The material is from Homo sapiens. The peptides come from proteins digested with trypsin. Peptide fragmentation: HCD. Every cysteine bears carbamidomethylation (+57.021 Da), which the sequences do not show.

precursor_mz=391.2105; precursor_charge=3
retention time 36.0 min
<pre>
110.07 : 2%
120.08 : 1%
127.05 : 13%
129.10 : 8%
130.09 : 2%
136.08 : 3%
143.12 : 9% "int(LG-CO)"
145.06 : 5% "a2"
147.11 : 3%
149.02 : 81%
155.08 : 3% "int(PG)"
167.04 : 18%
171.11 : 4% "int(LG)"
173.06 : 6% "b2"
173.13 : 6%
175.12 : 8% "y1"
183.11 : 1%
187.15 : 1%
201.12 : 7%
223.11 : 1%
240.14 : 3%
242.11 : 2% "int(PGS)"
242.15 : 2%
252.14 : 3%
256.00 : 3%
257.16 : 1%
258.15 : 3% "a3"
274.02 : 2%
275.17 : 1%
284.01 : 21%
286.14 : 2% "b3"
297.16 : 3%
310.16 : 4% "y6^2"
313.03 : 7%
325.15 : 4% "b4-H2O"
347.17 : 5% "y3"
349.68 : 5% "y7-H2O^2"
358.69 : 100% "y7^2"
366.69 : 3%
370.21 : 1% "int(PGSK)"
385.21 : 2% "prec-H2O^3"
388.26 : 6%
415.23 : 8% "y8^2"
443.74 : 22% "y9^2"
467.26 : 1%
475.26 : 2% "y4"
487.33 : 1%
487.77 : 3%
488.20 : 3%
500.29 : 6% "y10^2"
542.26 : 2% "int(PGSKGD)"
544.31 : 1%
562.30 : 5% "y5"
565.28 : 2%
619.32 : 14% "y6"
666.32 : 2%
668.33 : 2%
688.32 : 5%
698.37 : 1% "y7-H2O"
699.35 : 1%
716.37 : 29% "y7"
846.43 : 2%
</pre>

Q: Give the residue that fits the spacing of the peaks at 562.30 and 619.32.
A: The two peaks differ by 57.02; this matches glycine (G), residue mass 57.02.

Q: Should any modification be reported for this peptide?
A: None to report.

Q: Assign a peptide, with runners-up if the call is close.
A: GDLGLPGSKGDR
Confidence: very high

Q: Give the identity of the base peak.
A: mz=358.69; ion=y7^2; description=the last 7 residues (PGSKGDR), charge 2+

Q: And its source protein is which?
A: Macrophage receptor MARCO (MARCO, Q9UEW3), residues 250 to 261.

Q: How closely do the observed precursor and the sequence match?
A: A theoretical m/z of 391.2070 puts the error at +8.8 ppm.

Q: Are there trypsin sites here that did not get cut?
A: After K9; 1 in total.